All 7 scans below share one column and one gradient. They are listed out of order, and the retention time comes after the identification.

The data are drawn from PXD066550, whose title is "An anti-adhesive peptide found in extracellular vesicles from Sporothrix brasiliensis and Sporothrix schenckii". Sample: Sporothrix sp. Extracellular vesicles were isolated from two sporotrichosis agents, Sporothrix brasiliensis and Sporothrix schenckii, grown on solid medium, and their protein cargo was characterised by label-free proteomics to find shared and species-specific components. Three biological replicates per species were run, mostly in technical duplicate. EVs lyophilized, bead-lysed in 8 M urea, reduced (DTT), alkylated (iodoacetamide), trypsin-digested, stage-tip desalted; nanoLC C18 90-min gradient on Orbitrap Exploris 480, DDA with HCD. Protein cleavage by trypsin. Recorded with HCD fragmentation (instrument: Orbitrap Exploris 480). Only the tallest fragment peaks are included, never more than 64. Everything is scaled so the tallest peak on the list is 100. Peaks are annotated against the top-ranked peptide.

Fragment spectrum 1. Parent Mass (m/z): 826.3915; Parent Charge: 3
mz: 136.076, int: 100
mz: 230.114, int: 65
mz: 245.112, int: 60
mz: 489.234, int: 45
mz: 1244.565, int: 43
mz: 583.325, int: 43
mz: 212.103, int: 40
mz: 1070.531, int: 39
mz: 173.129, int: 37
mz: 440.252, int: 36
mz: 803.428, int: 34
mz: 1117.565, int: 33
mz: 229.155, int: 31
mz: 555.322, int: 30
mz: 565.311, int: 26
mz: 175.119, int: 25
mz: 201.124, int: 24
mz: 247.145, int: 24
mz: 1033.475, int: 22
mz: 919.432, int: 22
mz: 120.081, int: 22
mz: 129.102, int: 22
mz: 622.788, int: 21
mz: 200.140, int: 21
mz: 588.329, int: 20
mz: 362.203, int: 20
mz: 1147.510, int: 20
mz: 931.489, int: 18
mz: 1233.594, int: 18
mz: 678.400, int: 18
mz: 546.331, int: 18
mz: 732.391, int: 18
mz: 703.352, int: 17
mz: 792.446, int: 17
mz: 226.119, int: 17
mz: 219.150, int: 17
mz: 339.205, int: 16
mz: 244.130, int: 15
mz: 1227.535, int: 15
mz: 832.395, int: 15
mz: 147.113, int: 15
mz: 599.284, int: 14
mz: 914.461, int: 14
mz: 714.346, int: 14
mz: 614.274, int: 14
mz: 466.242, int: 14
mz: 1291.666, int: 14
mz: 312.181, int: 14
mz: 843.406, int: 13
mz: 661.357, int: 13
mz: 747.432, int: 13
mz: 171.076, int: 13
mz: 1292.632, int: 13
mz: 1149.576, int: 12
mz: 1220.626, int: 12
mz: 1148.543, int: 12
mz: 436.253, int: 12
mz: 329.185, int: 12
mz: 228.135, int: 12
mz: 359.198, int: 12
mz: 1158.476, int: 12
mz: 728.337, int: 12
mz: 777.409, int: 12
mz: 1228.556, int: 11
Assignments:
- 136.076: Y immonium
- 1244.565: y(10)
- 1070.531: b(9)
- 565.311: b(5)
- 175.119: y(1)
- 1033.475: y(8)
- 919.432: y(7)
- 622.788: y(10)^2
- 200.140: a(2)
- 588.329: y(4)
- 1147.510: y(9)
- 1233.594: b(10)
- 678.400: b(6)
- 703.352: y(5)
- 792.446: b(7)
- 1227.535: y(10)-NH3
- 832.395: y(6)
- 714.346: b(12)-NH3^2
- 614.274: y(10)-NH3^2
- 466.242: b(4)
- 312.181: y(2)
- 329.185: b(3)
- 228.135: b(2)
Proposed peptides:
* NITHVINYDYPNNSEDYIHR: 99%
Recorded at 60.9 min

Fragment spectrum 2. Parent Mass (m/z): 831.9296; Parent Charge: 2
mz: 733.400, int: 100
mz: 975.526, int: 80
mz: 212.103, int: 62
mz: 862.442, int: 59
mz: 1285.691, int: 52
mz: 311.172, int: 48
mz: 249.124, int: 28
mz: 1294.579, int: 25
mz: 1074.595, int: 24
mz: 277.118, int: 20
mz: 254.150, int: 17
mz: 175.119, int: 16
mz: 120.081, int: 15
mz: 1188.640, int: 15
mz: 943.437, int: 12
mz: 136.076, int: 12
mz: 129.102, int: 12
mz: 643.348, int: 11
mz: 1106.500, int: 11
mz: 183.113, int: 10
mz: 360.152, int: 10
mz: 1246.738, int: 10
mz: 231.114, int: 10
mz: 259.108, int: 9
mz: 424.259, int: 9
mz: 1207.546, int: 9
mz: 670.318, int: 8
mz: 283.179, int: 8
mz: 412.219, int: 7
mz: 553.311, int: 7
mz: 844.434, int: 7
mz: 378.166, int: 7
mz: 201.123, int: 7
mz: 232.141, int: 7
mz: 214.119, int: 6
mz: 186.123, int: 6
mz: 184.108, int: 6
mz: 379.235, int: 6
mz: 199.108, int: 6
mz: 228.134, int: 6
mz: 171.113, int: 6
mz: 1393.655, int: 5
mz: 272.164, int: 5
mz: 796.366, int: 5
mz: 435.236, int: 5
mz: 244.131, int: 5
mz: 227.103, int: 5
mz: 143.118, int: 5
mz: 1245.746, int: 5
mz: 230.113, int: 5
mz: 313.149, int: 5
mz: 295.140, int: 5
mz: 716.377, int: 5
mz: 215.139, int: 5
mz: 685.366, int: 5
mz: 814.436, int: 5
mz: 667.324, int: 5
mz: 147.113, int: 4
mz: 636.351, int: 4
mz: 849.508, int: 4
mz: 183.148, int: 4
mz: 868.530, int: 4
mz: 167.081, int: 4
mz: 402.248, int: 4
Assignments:
- 733.400: y(7)
- 975.526: y(9)
- 212.103: PN internal
- 862.442: y(8)
- 1285.691: y(12)
- 311.172: PNV internal
- 249.124: a(2)
- 1074.595: y(10)
- 277.118: b(2)
- 175.119: y(1)
- 120.081: F immonium
- 1188.640: y(11)
- 643.348: y(12)^2
- 360.152: b(3)-H2O
- 259.108: b(2)-H2O
- 424.259: PNVI internal
- 670.318: b(6)-H2O
- 412.219: TPNV internal
- 844.434: y(8)-H2O
- 378.166: b(3)
- 232.141: y(2)
- 214.119: NV internal
- 186.123: NV-CO internal
- 184.108: PN-CO internal
- 199.108: TP internal
- 228.134: GIG internal
- 171.113: GI internal
- 227.103: EP internal
- 143.118: GI-CO internal
- 313.149: TPN internal
- 295.140: TPN-H2O internal
- 716.377: y(7)-NH3
- 685.366: y(13)-NH3^2
- 636.351: y(6)
- 402.248: y(4)
Proposed peptides:
* EFTPNVIEPSFGIGR: 99%
Likely interfering peptide: ISAVSTYFETMPYR/2 at m/z 832.91, with b(2) 201.123, y(3) 435.236, y(5) 667.324, y(6) 796.366, y(7) 943.437, y(8) 1106.500, y(9) 1207.546, y(10) 1294.579, y(11) 1393.655
Recorded at 84.9 min

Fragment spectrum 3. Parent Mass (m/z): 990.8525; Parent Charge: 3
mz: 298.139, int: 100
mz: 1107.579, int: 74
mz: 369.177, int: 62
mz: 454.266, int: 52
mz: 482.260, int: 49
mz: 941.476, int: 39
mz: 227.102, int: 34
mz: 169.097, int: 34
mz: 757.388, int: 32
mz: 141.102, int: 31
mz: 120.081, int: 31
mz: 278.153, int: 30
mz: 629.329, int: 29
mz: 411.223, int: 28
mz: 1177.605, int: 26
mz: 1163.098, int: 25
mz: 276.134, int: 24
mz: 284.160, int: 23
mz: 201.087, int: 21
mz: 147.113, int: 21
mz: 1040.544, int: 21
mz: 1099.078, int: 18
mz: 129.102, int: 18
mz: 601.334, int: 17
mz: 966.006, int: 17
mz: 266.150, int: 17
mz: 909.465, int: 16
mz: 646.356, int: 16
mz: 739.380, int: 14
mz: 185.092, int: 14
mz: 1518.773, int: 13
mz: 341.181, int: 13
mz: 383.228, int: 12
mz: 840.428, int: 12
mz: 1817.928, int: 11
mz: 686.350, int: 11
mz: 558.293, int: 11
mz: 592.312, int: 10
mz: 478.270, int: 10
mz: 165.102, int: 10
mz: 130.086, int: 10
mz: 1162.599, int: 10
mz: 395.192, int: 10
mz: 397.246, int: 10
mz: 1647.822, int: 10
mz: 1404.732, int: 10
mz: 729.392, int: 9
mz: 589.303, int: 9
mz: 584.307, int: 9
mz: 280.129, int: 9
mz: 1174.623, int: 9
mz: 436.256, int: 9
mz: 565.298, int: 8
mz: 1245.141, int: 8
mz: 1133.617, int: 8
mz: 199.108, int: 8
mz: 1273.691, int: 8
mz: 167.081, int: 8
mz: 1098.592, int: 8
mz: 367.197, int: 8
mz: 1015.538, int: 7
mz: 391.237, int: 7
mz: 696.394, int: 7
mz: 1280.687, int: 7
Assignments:
- 298.139: b(3)
- 1107.579: y(21)^2
- 369.177: b(4)
- 454.266: a(5)
- 482.260: b(5)
- 941.476: b(9)
- 227.102: PE internal
- 169.097: b(2)
- 757.388: b(7)
- 141.102: a(2)
- 120.081: F immonium
- 278.153: y(2)
- 629.329: b(6)
- 411.223: PEAL internal
- 1177.605: y(10)
- 1163.098: y(22)-NH3^2
- 276.134: FQ internal
- 284.160: PSV internal
- 201.087: EA internal
- 147.113: y(1)
- 1040.544: b(10)
- 1099.078: y(21)-NH3^2
- 129.102: y(1)-H2O
- 601.334: a(6)
- 966.006: b(19)^2
- 266.150: PSV-H2O internal
- 909.465: y(17)^2
- 739.380: y(6)
- 185.092: PS internal
- 1518.773: y(14)
- 341.181: a(4)
- 840.428: y(7)
- 1817.928: y(17)
- 686.350: PEALFQ internal
- 558.293: PEALF internal
- 592.312: y(5)
- 478.270: y(4)
- 130.086: y(1)-NH3
- 1162.599: y(22)-H2O^2
- 397.246: PSVL internal
- 1647.822: y(15)
- 1404.732: y(13)
- 729.392: a(7)
- 589.303: y(10)^2
- 280.129: b(3)-H2O
- 1245.141: y(23)^2
- 199.108: PE-CO internal
- 167.081: PS-H2O internal
- 1015.538: b(20)^2
- 391.237: y(3)
Proposed peptides:
* APEALFQPSVLGLENGGIHVTTFNSIMK: 99%
Recorded at 92.8 min

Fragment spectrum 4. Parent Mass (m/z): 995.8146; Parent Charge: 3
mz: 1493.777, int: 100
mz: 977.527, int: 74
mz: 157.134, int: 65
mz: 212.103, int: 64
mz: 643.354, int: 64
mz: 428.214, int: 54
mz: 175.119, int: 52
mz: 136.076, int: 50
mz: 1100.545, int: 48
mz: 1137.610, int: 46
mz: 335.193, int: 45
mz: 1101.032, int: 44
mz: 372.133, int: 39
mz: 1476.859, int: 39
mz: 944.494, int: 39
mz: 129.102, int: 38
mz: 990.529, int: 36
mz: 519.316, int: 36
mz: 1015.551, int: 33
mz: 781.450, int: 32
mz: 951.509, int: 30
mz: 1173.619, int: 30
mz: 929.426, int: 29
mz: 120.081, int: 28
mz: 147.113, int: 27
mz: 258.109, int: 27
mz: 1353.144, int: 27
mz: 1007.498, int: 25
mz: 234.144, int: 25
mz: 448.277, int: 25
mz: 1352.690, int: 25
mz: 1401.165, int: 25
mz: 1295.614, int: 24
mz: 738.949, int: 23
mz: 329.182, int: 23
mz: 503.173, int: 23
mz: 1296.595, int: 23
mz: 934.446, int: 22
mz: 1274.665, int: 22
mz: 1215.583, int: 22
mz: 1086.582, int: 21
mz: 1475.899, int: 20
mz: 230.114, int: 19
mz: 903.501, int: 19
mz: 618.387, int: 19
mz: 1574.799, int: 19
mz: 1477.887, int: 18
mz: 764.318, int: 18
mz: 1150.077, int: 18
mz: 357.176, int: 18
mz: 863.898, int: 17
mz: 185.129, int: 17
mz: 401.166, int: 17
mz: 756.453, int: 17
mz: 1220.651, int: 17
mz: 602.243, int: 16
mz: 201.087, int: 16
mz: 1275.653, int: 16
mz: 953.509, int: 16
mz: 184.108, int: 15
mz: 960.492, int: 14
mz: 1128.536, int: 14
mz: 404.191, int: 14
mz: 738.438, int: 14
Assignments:
- 157.134: a(2)
- 212.103: SAA-H2O internal
- 136.076: Y immonium
- 1100.545: y(20)^2
- 335.193: y(3)
- 372.133: PNC[Carbamidomethyl] internal
- 944.494: y(8)
- 129.102: y(1)-H2O
- 519.316: y(5)
- 1015.551: y(9)
- 781.450: y(7)
- 1173.619: y(11)
- 147.113: y(1)
- 1007.498: y(19)^2
- 234.144: y(2)
- 448.277: y(4)
- 1401.165: y(25)^2
- 1295.614: y(23)^2
- 503.173: PNC[Carbamidomethyl]M internal
- 934.446: y(25)^3
- 1274.665: y(12)
- 1215.583: y(22)^2
- 1086.582: y(10)
- 230.114: SAA internal
- 618.387: y(6)
- 1574.799: y(15)
- 1150.077: y(21)^2
- 185.129: b(2)
- 602.243: PNC[Carbamidomethyl]MV internal
- 1128.536: b(9)
Proposed peptides:
* ALPNC[Carbamidomethyl]MVWRPADGNETSAAYYVALTSK: 99%
Recorded at 90.3 min

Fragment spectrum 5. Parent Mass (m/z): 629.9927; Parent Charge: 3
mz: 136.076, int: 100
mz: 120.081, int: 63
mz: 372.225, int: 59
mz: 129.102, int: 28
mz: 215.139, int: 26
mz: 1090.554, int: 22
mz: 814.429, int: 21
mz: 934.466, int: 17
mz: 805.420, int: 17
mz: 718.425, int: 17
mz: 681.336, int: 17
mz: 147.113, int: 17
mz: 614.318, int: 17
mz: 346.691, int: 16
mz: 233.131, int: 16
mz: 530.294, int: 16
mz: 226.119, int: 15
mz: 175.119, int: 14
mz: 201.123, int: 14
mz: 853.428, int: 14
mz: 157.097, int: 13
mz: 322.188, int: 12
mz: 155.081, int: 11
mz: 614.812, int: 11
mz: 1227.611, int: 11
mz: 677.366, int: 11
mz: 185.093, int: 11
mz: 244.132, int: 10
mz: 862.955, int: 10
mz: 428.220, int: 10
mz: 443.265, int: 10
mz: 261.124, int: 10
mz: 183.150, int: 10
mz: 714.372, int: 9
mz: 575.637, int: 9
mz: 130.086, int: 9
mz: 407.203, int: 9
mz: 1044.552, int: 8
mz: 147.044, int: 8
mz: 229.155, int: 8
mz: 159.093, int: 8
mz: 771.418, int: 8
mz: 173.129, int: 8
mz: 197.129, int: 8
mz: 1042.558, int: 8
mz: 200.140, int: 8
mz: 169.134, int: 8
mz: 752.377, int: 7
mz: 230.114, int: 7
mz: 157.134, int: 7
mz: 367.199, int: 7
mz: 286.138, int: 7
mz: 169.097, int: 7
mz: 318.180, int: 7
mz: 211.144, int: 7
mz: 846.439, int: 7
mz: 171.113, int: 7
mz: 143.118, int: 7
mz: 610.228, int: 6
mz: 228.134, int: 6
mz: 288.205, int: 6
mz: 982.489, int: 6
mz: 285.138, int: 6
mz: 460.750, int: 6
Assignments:
- 136.076: Y immonium
- 120.081: F immonium
- 372.225: y(4)
- 129.102: y(1)-H2O
- 1090.554: y(12)
- 814.429: y(17)^2
- 934.466: y(10)
- 805.420: y(9)
- 147.113: y(1)
- 614.318: y(13)^2
- 233.131: a(2)
- 530.294: y(6)
- 226.119: APG internal
- 201.123: y(2)-NH3
- 157.097: GV internal
- 155.081: PG internal
- 1227.611: y(13)
- 677.366: y(7)
- 185.093: PS internal
- 862.955: y(18)^2
- 428.220: b(8)^2
- 443.265: y(5)
- 261.124: b(2)
- 714.372: y(15)^2
- 575.637: y(18)^3
- 130.086: y(1)-NH3
- 200.140: y(2)-H2O
- 286.138: GVE internal
- 169.097: AP internal
Proposed peptides:
* YPSLSIHGVEGAFSAPGAK: 99%
Recorded at 79.5 min

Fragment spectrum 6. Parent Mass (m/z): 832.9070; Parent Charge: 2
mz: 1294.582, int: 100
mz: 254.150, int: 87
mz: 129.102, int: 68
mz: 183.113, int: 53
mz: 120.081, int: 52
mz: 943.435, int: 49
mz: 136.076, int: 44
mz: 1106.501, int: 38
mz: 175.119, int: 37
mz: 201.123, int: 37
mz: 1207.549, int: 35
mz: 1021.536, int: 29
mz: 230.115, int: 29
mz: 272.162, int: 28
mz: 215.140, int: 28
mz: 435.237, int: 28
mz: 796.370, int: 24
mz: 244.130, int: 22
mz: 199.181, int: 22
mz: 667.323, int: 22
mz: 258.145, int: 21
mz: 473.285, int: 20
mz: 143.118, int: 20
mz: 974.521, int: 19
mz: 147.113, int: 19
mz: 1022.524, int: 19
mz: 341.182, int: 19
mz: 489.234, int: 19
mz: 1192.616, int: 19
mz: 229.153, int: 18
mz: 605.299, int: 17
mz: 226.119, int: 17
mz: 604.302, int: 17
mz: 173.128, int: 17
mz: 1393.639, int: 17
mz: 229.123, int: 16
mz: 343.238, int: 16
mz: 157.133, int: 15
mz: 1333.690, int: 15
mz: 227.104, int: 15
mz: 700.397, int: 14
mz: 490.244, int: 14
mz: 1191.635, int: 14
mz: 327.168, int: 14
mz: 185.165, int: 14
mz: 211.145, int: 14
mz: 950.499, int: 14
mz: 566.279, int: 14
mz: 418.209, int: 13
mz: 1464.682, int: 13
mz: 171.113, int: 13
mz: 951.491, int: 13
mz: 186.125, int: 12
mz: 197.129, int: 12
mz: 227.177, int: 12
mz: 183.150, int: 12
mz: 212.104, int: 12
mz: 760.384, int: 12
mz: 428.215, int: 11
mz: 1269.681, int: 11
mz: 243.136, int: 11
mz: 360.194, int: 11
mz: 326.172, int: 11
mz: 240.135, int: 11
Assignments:
- 1294.582: y(10)
- 254.150: b(3)-H2O
- 183.113: b(2)-H2O
- 120.081: F immonium
- 943.435: y(7)
- 136.076: Y immonium
- 1106.501: y(8)
- 175.119: y(1)
- 201.123: b(2)
- 1207.549: y(9)
- 272.162: b(3)
- 435.237: y(3)
- 796.370: y(6)
- 667.323: y(5)
- 258.145: SAV internal
- 143.118: AV-CO internal
- 173.128: a(2)
- 1393.639: y(11)
- 566.279: y(4)
- 418.209: y(3)-NH3
- 1464.682: y(12)
- 171.113: AV internal
- 240.135: SAV-H2O internal
Proposed peptides:
* ISAVSTYFETMPYR: 99%
Recorded at 84.5 min

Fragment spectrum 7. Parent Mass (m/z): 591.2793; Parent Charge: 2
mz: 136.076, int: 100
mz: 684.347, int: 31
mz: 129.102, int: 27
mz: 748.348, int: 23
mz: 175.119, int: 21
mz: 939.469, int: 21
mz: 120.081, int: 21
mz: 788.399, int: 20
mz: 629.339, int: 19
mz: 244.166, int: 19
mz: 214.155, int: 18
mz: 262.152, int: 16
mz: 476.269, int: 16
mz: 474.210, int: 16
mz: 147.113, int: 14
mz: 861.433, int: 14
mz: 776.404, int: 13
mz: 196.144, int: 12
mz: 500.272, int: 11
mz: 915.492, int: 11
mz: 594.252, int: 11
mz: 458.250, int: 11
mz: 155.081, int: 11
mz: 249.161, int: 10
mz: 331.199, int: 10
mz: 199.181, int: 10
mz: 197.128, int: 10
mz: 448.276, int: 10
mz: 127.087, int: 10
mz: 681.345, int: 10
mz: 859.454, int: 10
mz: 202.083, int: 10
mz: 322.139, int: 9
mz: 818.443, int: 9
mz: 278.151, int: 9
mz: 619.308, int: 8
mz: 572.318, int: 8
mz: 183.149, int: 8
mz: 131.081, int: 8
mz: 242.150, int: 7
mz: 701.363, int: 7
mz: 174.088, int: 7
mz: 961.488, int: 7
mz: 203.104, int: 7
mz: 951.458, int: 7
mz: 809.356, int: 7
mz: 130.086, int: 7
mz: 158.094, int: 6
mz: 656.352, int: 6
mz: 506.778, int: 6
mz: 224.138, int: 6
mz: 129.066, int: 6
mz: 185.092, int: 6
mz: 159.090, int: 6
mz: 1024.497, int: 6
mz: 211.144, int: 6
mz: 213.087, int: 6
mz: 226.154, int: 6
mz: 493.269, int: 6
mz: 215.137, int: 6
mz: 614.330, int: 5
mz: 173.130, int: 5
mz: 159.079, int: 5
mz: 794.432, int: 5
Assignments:
- 136.076: Y immonium
- 175.119: y(1)
- 788.399: y(6)
- 701.363: y(5)
- 203.104: a(2)
- 951.458: y(7)
- 158.094: y(1)-NH3
- 213.087: b(2)-H2O
- 614.330: y(4)
Proposed peptides:
* ETYSSYIYR: 99%
Recorded at 50.2 min